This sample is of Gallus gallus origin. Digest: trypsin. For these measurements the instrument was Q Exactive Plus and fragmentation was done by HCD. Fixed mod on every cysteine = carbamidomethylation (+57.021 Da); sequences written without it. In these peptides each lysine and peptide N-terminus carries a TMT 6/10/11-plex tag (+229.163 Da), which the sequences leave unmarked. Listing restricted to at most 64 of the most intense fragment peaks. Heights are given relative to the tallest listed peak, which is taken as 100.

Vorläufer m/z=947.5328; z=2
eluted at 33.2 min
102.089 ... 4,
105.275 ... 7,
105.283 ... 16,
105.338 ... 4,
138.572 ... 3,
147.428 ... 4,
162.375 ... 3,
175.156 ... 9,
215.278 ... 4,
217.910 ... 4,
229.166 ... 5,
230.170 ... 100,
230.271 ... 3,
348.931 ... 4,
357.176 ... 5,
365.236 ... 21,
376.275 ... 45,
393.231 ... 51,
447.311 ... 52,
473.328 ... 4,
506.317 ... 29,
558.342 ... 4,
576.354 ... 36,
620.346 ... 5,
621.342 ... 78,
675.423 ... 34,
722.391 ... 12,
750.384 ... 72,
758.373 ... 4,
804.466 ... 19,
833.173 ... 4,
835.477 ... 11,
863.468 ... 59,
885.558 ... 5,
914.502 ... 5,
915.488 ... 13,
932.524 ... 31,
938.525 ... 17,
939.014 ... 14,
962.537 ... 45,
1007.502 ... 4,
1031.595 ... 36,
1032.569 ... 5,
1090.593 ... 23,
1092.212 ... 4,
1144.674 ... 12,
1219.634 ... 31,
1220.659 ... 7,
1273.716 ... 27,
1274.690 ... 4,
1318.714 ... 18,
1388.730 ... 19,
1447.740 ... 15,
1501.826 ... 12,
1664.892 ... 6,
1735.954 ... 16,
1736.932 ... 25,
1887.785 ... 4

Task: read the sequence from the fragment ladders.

The precursor ion at m/z 947.5328 carries charge 2+, so its neutral mass is 1893.051 Da.

y fragments, read from the C-terminus, starting with one water and one proton (19.018):
y1 376.275: +357.257 = K(+229.16)
y2 447.311: +71.036 = A
y3 576.354: +129.043 = E
y4 675.423: +99.069 = V
y5 804.466: +129.043 = E
y6 932.524: +128.058 = Q
y7 1031.595: +99.071 = V
y8 1144.674: +113.079 = L/I
y9 1273.716: +129.042 = E
y10 1388.730: +115.014 = D
y11 1501.826: +113.096 = L/I
Gap from the last y ion to MH+: 392.23 = Y with the terminal +229.16

b fragments, read from the N-terminus, starting with one proton (1.007):
b1 393.231: +392.224 = Y with the terminal +229.16
b2 506.317: +113.086 = L/I
b3 621.342: +115.025 = D
b4 750.384: +129.042 = E
b5 863.468: +113.084 = L/I
b6 962.537: +99.069 = V
b7 1090.593: +128.056 = Q
b8 1219.634: +129.041 = E
b9 1318.714: +99.080 = V
b10 1447.740: +129.026 = E
Spacing between the final b ion and MH+ minus water: 428.31 = possibly A + K(+229.16) (order not shown)

Spectrum assigned to YLDEIVQEVEAK (calc. 1893.050 Da). The steps do not tell L from I, so the letters chosen there are not shown by the ladders.

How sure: confident
Identified fragments:
  230.17 whole tag
  621.34 b3
  750.38 b4
  863.47 b5
  447.31 y2
  393.23 b1
  376.28 y1
  962.54 b6
  576.35 y3
  1031.60 y7
  675.42 y4
  932.52 y6
  1219.63 b8
  506.32 b2
  1273.72 y9
  1090.59 b7
  365.24 a1
  804.47 y5
  1388.73 y10
  1318.71 b9
  938.53 precursor-H2O^2+
  1447.74 b10
  939.01 precursor-NH3^2+
  915.49 y6-NH3
  722.39 a4
  1501.83 y11
  1144.67 y8
  835.48 a5
  357.18 int VQE
  914.50 y6-H2O
  558.34 y3-H2O